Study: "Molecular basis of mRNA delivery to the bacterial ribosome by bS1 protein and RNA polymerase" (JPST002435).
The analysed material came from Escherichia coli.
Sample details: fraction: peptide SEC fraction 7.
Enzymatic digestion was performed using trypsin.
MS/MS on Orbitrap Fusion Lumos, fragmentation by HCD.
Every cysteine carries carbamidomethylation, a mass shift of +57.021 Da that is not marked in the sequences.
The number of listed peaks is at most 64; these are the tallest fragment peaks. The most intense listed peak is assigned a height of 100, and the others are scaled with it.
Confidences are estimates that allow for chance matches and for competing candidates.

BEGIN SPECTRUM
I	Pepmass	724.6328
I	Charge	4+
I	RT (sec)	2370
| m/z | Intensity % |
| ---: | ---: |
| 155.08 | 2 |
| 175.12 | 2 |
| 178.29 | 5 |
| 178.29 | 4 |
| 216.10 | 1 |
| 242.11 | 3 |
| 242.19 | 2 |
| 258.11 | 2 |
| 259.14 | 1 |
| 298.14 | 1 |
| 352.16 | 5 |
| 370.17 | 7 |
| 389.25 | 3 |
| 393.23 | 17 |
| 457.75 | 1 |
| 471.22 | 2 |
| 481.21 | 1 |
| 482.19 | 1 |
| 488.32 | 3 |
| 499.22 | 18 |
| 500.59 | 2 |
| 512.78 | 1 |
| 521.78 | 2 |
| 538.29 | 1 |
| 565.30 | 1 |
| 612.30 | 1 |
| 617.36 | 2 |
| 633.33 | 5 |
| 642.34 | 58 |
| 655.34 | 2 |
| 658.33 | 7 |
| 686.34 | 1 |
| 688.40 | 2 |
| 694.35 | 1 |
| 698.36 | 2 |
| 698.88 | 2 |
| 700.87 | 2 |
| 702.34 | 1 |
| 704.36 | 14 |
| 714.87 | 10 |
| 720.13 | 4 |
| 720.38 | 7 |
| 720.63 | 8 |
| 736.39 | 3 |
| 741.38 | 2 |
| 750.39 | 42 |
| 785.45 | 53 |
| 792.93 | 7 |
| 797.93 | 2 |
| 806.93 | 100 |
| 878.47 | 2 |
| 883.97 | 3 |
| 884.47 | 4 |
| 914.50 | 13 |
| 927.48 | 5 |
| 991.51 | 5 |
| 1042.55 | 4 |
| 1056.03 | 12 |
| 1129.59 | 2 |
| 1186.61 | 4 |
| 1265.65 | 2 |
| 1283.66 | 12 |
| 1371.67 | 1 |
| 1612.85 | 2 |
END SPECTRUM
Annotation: 806.93 [b15^2] | 642.34 [y12^2] | 785.45 [y7] | 750.39 [b14^2] | 499.22 [int PGSQE] | 393.23 [y7^2] | 704.36 [b20^3] | 914.50 [y8] | 1056.03 [b20^2] | 1283.66 [y12] | 714.87 [b13^2] | 720.63 [prec-17^4+i] | 370.17 [int PGSQ] | 658.33 [b12^2] | 720.38 [prec-17^4] | 927.48 [b8] | 633.33 [y12-18^2] | 991.51 [b19^2] | 1186.61 [y11] | 1042.55 [y9] | 720.13 [prec-18^4] | 884.47 [b17^2+i] | 389.25 [y3] | 488.32 [y4] | 883.97 [b17^2] | 242.11 [int PGS] | 155.08 [int PG] | 500.59 [b14^3] | 688.40 [y6] | 258.11 [int QE] | 617.36 [y5] | 1129.59 [b10] | 1612.85 [b15] | 698.88 [y13^2] | 741.38 [b14-18^2] | 175.12 [y1] | 1265.65 [y12-18] | 797.93 [b15-18^2] | 242.19 [b2] | 521.78 [y9^2] | 512.78 [y9-18^2] | 538.29 [b15^3] | 565.30 [b10^2] | 457.75 [y8^2] | 216.10 [int NT] | 298.14 [int EPA]
Top candidate: KLGNTRPCTTADLALPGSQEPAEVTLR, probability 99%
Neutral mass: 2894.502 Da; Order not shown by the fragments: K1-L2, G3-C8, A11-D12, T25-L26